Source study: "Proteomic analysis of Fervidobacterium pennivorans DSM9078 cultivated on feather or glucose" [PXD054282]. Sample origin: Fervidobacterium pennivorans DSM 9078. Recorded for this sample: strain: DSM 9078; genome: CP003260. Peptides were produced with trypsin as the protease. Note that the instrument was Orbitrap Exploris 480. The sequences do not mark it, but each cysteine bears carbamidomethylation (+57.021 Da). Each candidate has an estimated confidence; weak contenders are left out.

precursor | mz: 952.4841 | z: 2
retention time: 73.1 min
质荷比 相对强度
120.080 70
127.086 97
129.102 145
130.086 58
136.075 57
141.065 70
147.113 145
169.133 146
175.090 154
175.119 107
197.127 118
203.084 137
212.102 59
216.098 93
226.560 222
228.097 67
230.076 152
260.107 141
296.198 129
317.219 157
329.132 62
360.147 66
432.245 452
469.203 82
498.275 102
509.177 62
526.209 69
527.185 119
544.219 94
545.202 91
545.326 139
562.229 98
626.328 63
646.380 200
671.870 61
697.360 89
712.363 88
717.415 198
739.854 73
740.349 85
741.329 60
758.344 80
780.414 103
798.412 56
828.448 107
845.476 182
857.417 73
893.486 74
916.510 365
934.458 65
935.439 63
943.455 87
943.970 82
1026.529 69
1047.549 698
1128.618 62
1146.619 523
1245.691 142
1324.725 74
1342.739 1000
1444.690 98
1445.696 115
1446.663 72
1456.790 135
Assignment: AMGSTNPVVMAQATIN[Deamidated]GIK [0.99]
Formula: C80H138N22O27S2 | Calculated monoisotopic mass: 1902.9543 Da | Error: -0.4 ppm | Intensity explained: 73% | Backbone bonds with an ion: 15 of 18 | From protein: Small ribosomal subunit protein uS5 (rpsE, H9UD80) | Location: 131-149 | Species: Fervidobacterium pennivorans | Neutral mass: 1902.954 Da | Order taken from the database: A1-M2, S4-T5, G17-I18
Ion assignments: 129.102 -> y1-H2O | 130.086 -> y1-NH3 | 147.113 -> y1 | 169.133 -> PV-CO internal | 175.090 -> a2 | 197.127 -> PV internal | 203.084 -> b2 | 212.102 -> NP internal | 216.098 -> TN internal | 260.107 -> b3 | 296.198 -> PVV internal | 317.219 -> y3 | 329.132 -> b4-H2O | 432.245 -> y4 | 498.275 -> PVVMA internal | 544.219 -> b6-H2O | 545.202 -> b6-NH3 | 545.326 -> y5 | 562.229 -> b6 | 646.380 -> y6 | 671.870 -> y13++ | 717.415 -> y7 | 741.329 -> b8-NH3 | 758.344 -> b8 | 828.448 -> y8-NH3 | 845.476 -> y8 | 857.417 -> b9 | 916.510 -> y9 | 943.970 -> p-NH3++ | 1047.549 -> y10 | 1128.618 -> y11-H2O | 1146.619 -> y11 | 1245.691 -> y12 | 1324.725 -> y13-H2O | 1342.739 -> y13 | 1456.790 -> y14